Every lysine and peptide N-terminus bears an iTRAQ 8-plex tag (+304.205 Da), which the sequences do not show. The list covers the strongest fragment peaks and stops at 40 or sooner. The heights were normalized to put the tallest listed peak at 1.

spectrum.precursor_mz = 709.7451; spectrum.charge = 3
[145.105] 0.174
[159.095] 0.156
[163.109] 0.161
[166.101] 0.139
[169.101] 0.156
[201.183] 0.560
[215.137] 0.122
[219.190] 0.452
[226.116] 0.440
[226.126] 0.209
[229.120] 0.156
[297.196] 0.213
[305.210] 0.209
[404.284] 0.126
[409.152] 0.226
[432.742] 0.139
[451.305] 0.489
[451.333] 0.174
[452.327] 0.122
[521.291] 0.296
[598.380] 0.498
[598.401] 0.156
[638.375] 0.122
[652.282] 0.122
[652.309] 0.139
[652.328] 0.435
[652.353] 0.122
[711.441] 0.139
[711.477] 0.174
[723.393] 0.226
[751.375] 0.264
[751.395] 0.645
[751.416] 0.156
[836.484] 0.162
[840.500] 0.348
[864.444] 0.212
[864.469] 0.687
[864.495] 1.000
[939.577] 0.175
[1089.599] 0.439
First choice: TDMVLPAGVVEIFK
Reliability: almost certain
PTMs: only the fixed ones
Molecular formula: C84[13C]14H163N21[15N]2O26S
Theoretical neutral mass: 2126.2271 Da
Mass error: -6.4 ppm
Backbone bonds with an ion: 9 of 13
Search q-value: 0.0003
Protein: Biotin--protein ligase (TEU_06735, A0A097QU86)
Protein positions: 298-311
Neutral mass: 2126.213 Da
Fragment ions: 598.380: y2; 711.477: y3; 840.500: y4; 939.577: y5; 521.291: b2; 652.328: b3; 751.395: b4; 864.469: b5; 1089.599: b8; 836.484: a5; 305.210: cleaved tag

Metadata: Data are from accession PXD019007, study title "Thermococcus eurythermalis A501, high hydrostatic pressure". Source organism: Thermococcus eurythermalis. Sample conditions: strain: A501; material: cells; medium: Thermococcales rich medium; genome: CP008887-CP008888. The protease used was trypsin. Acquired on TripleTOF 5600.